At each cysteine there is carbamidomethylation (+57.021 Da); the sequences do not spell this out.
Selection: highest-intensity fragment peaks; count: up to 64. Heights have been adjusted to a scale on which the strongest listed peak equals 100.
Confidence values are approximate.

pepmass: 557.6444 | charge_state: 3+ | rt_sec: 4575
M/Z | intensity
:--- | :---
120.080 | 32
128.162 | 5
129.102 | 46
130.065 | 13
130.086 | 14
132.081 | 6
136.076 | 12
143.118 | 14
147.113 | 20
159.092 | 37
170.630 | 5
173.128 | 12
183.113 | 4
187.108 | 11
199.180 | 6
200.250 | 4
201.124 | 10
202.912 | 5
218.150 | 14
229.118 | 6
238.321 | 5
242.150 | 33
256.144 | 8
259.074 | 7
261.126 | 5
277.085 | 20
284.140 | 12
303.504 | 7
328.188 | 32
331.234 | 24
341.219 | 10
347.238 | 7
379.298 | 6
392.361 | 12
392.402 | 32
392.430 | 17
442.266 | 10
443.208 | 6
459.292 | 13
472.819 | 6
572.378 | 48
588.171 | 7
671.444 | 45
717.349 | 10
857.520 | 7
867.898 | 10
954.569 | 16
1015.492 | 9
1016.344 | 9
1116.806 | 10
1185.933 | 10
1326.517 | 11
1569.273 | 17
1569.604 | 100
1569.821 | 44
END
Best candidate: VDLLM(ox)EPWVLQIAK, 99%
Chemical formula: C78H127N17O21S; Monoisotopic mass: 1669.9113 Da; Matched intensity: 41%; Source protein: Aldo-keto reductase, putative (G4LXS0); Location: 220-233; Measured neutral mass: 1669.911 Da; Residues the ladder does not order: V1-L3, L4-E6
Interpreted peaks: 129.102 is y1-18, 130.086 is y1-17, 147.113 is y1, 159.092 is Imm-W, 187.108 is a2, 201.124 is y2-17, 218.150 is y2, 328.188 is b3, 331.234 is y3, 341.219 is int. VLQ, 442.266 is y4-17, 459.292 is y4, 572.378 is y5, 671.444 is y6, 717.349 is b6, 857.520 is y7, 954.569 is y8

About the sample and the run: The sample was prepared from Schistosoma mansoni. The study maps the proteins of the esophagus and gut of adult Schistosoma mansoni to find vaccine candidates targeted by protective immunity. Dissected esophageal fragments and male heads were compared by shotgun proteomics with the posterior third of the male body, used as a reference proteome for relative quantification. Sample conditions: material: esophageal fragment; time: adult, 45 days after mouse infection. Proteins were cut into peptides with trypsin.